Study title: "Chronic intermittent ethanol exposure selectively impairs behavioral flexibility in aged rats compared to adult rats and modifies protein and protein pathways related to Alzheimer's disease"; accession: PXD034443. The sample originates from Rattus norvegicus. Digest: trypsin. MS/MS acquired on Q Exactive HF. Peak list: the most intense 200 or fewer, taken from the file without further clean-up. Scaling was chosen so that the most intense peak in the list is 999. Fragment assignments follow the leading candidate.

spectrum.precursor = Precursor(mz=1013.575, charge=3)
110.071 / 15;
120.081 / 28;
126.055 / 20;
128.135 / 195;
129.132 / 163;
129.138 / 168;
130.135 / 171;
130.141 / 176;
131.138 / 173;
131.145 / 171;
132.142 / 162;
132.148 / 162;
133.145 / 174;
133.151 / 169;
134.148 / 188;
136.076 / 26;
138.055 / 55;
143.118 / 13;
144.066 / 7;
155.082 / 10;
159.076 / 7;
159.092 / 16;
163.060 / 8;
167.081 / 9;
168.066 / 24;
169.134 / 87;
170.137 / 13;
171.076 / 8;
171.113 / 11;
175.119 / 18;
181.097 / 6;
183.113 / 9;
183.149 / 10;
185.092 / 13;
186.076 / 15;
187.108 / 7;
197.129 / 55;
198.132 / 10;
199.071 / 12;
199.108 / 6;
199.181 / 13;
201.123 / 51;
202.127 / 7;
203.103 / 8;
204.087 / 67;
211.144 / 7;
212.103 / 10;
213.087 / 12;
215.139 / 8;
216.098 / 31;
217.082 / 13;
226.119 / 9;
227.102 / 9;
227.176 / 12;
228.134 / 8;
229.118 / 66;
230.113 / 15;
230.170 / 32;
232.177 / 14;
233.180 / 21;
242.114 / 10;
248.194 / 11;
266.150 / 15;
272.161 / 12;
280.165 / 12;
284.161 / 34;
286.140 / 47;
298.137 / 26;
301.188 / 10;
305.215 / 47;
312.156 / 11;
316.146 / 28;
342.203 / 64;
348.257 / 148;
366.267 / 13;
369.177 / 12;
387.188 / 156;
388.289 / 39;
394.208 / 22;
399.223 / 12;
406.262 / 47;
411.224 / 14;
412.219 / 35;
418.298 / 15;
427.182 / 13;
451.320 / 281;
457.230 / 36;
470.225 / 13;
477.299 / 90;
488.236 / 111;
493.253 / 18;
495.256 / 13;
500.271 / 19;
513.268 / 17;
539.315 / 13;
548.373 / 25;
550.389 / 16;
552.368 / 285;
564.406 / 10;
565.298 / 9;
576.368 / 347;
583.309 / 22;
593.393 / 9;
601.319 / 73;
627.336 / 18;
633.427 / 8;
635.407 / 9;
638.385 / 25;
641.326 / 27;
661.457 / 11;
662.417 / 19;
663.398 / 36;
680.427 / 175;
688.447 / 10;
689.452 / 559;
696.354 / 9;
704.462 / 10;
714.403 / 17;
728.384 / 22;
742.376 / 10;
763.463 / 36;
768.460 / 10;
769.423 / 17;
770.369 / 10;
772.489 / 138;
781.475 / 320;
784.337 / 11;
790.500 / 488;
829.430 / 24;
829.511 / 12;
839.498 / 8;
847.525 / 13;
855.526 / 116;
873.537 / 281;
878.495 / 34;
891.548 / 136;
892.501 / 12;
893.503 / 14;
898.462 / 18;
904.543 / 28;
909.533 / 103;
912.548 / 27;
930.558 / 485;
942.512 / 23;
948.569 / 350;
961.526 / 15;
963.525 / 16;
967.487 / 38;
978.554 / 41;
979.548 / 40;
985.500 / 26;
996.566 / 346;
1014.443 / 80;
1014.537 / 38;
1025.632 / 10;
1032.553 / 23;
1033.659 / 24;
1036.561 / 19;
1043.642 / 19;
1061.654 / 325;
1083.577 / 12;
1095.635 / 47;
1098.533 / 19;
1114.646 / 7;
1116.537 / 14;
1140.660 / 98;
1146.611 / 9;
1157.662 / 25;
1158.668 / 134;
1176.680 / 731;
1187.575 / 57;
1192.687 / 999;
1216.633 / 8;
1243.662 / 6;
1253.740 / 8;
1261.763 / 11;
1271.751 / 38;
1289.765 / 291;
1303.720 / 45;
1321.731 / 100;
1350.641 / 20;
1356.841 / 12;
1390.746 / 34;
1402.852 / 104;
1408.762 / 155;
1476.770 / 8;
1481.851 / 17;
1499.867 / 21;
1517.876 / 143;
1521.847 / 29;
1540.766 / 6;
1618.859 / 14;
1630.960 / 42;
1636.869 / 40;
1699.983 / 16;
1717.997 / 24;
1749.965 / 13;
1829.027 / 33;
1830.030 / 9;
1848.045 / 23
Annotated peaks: 451.320: y1 +K[TMTpro], 552.368: y2 +T, 680.427: y3 +Q, 781.475: y4 +T, 909.533: y5 +Q, 996.566: y6 +S, 1095.635: y7 +V, 1192.687: y8 +P, 1321.731: y9 +E, 1408.762: y10 +S, 1521.847: y11 +L, 1636.869: y12 +D, 1749.965: y13 +L, 878.495: y22 3+, 406.262: b1 +[TMTpro]-T, 477.299: b2 +A, 576.368: b3 +V, 689.452: b4 +L, 790.500: b5 +T, 891.548: b6 +T, 948.569: b7 +G, 1061.654: b8 +L, 1176.680: b9 +D, 1289.765: b10 +L, 1402.852: b11 +L, 1517.876: b12 +D, 1630.960: b13 +L, 1717.997: b14 +S, 662.417: y3-H2O, 663.398: y3-NH3, 763.463: y4-H2O, 892.501: y5-NH3, 978.554: y6-H2O, 539.315: y7-H2O 2+, 1303.720: y9-H2O, 1390.746: y10-H2O, 1618.859: y12-H2O, 772.489: b5-H2O, 873.537: b6-H2O, 930.558: b7-H2O, 1043.642: b8-H2O, 1158.668: b9-H2O, 1271.751: b10-H2O, 1499.867: b12-H2O, 1699.983: b14-H2O, 1829.027: b15-H2O, 548.373: a3, 661.457: a4, 1033.659: a8, 1261.763: a10, 143.118: int AV-CO, 159.076: int TG, 169.134: int PV-CO, 171.113: int AV, 183.113: int LS-H2O, 185.092: int TT-H2O, 187.108: int VS, 197.129: int PV, 199.071: int SE-H2O, 199.108: int EP-CO, 199.181: int LL-CO, 201.123: int LS, 203.103: int TT, 212.103: int QT-H2O, 215.139: int LT, 216.098: int SQ, 217.082: int SE, 227.102: int EP, 227.176: int LL, 229.118: int LD, 230.113: int QT, 266.150: int PVS-H2O, 272.161: int TGL, 284.161: int PVS, 286.140: int GLD, 342.203: int LDL, 387.188: int TGLD, 399.223: int GLDL, 412.219: int PVSQ, 457.230: int DLLD, 513.268: int PVSQT, 641.326: int PVSQTQ, 305.215: tag ion, 128.135: tag reporter, 129.132: tag reporter, 129.138: tag reporter, 130.135: tag reporter, 130.141: tag reporter, 131.138: tag reporter, 131.145: tag reporter, 132.142: tag reporter, 132.148: tag reporter, 133.145: tag reporter, 133.151: tag reporter, 134.148: tag reporter, 170.137: int PV-CO isotope, 198.132: int PV isotope, 202.127: int LS isotope, 893.503: y5-NH3 isotope, 979.548: y6-H2O isotope, 1830.030: b15-H2O isotope
Ranked matches: {"[TMTpro]-TAVLTTGLDLLDLSEPVSQTQTK[TMTpro]": "99%"}
Mods: a TMTpro tag on the N-terminus and a TMTpro tag on K23
Formula: C121[13C]14H230N28[15N]4O45
Calculated mass: 3037.7044 Da
Matched intensity: 84%
Bond coverage: 22 of 22
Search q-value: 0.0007
Observed mass: 3037.703 Da
Peptide ends: one end was not made by the enzyme
Order not fixed by the main ion series: none